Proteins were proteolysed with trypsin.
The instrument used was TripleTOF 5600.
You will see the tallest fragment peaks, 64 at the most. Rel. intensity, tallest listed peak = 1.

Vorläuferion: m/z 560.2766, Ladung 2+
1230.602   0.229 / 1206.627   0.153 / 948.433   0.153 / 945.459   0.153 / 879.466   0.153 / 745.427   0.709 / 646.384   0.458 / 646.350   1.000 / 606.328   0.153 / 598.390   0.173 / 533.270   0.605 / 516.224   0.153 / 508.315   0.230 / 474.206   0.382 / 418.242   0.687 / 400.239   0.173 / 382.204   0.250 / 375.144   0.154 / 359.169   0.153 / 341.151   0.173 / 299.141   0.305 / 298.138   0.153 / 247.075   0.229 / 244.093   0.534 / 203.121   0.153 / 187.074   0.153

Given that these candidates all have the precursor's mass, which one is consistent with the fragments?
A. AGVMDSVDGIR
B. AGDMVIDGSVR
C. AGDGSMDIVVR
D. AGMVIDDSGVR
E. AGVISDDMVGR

Best fit: B

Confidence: confident
Fragment matches:
- 646.350: y6
- 745.427: y7
- 418.242: y4
- 533.270: y5
- 244.093: b3
- 474.206: b5
- 247.075: int. DM